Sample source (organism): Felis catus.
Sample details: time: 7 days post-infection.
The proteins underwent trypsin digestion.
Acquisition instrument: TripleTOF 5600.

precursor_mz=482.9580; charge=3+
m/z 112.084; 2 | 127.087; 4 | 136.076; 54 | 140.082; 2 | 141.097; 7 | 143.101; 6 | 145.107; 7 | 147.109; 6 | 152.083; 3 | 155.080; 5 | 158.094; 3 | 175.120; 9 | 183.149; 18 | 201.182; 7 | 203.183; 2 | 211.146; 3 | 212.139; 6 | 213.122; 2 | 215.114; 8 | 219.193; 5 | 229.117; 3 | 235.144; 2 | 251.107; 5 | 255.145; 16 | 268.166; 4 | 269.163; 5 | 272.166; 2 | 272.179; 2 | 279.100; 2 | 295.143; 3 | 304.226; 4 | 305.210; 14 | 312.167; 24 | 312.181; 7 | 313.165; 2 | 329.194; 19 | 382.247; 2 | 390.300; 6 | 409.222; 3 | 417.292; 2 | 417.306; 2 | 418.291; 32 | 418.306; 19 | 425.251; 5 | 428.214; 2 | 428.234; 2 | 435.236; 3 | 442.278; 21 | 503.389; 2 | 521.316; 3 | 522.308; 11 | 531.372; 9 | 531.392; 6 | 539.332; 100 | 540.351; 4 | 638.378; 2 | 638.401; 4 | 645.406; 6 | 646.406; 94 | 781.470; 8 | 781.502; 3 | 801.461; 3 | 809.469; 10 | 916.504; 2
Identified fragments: 127.09 internal GP-CO, 136.08 imm Y, 155.08 internal GP, 158.09 y1-NH3, 175.12 y1, 183.15 internal PI-CO, 211.15 internal PI, 229.12 internal LD, 255.15 y2-NH3, 268.17 internal PIG, 279.10 internal DY, 312.17 y3-NH3, 329.19 y3, 390.30 a1, 418.29 b1, 425.25 y4-NH3, 442.28 y4, 503.39 a2, 522.31 y5-NH3, 539.33 y5, 638.40 y6, 646.41 b3, 801.46 y7, 809.47 b4, 916.50 y8
Top hit: (+304.21)-LLDYVPIGPR [secure, 99%]
Modifications: an iTRAQ 8-plex tag on the N-terminus
Elemental formula: C61[13C]7H111N16[15N]O17
Calculated monoisotopic mass: 1445.8549 Da
Error: -1.9 ppm
Share of listed intensity explained: 71%
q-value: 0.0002
Protein match: Vesicle-fusing ATPase (NSF, A0ABI7Y1H0)
Location: 710-719
Neutral mass: 1445.852 Da
Order not shown by the fragments: G8-P9